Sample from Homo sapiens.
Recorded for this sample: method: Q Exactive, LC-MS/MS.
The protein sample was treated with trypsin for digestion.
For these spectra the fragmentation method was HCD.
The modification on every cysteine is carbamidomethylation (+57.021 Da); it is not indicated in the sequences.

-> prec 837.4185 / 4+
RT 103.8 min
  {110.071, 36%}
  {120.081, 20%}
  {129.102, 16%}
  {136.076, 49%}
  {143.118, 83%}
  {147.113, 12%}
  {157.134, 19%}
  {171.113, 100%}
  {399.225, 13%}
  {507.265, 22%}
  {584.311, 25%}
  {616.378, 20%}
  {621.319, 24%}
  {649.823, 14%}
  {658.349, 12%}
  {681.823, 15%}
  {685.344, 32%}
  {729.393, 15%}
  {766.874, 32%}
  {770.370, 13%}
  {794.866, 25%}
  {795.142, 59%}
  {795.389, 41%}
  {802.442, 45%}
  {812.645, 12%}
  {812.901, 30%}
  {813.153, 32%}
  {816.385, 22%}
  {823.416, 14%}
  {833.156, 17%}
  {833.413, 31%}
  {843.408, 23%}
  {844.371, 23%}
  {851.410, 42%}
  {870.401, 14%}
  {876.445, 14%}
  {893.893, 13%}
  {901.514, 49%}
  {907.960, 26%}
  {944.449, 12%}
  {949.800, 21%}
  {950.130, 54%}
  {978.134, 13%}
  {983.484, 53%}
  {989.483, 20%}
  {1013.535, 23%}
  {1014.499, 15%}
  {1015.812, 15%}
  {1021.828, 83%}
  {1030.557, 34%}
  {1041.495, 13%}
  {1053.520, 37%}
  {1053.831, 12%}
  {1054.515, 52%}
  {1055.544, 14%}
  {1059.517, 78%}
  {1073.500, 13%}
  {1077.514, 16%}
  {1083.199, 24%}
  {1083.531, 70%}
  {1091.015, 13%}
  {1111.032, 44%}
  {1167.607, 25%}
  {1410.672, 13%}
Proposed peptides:
- VAIDTGYRHIDGAYIYQNEHEVGEAIREK, 99%
Modifications: none
Molecular formula: C147H224N42O48
Precursor mass error: +2.1 ppm
Residues whose order the peaks leave open: G6-R8, Y16-Q17, N18-E19, G23-E24, A25-E28
Explained peaks: 171.11 (b2); 143.12 (a2); 1021.83 (y26 3+); 1059.52 (y27 3+); 1083.53 (y28 3+ M+1); 950.13 (y24 3+ M+1); 983.48 (y25 3+); 901.51 (y8); 136.08 (imm(Y)); 802.44 (y7); 1111.03 (y19 2+); 851.41 (y14 2+); 1053.52 (y18 2+); 110.07 (imm(H)); 1030.56 (y9); 685.34 (b13 2+); 766.87 (b14 2+); 813.15 (y28 4+ M+2); 833.41 (p-NH3 4+ M+1); 812.90 (y28 4+ M+1); 907.96 (y15 2+); 1167.61 (y10); 584.31 (y10 2+); 621.32 (b11 2+); 1083.20 (y28 3+); 1013.54 (b9); 507.27 (b9 2+); 949.80 (y24 3+); 616.38 (y5); 989.48 (y16 2+); 833.16 (p-NH3 4+); 129.10 (y1-H2O); 649.82 (b12 2+); 876.45 (b8); 823.42 (b15 2+); 1410.67 (y12); 399.23 (b4); 812.65 (y28 4+); 147.11 (y1)